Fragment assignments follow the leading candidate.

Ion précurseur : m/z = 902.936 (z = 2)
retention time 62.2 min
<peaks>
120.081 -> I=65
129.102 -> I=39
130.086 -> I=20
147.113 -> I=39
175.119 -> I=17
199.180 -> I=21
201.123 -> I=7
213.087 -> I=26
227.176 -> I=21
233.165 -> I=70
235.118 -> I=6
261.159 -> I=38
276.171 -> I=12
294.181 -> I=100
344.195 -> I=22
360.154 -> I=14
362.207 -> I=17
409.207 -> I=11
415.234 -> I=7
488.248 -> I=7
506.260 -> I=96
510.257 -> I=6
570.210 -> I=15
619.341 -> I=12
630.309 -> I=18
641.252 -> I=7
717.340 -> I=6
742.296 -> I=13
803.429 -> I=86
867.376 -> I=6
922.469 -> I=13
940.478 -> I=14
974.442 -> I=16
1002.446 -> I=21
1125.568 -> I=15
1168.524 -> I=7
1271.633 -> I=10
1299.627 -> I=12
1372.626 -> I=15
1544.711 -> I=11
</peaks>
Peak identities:
m/z 120.081: imm(F)
m/z 129.102: y1-H2O
m/z 130.086: y1-NH3
m/z 147.113: y1
m/z 201.123: int. SL
m/z 213.087: int. PD
m/z 233.165: a2
m/z 235.118: int. HP
m/z 261.159: b2
m/z 276.171: y2-H2O
m/z 294.181: y2
m/z 344.195: b3-H2O
m/z 360.154: int. PDF
m/z 362.207: b3
m/z 409.207: y3
m/z 415.234: b4-H2O
m/z 488.248: y4-H2O
m/z 506.260: y4
m/z 510.257: int. PSLPD
m/z 619.341: y5
m/z 803.429: y7
m/z 922.469: y8-H2O
m/z 1002.446: b9
m/z 1125.568: y10
m/z 1168.524: b11-H2O
m/z 1372.626: y12
m/z 1544.711: y14
Likeliest peptide: LFTASC[Carbamidomethyl]GQHPSLPDFK, 99%
Molecular formula: C81H121N21O24S; Monoisotopic mass: 1803.8614 Da; Intensity explained: 82%; Backbone bonds with an ion: 10 of 15; From protein: Mucin-2 (Fcgbpl1, E9PVG8); Precursor neutral mass: 1803.857 Da; Order not fixed by the main ion series: L1-F2, S5-C6, G7-H9, P10-S11

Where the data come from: Origin (species): Mus musculus. Recorded for this sample: material: prostate; treatment: untreated; time: 8 weeks. The peptides come from proteins digested with trypsin. These are HCD spectra acquired on Q Exactive.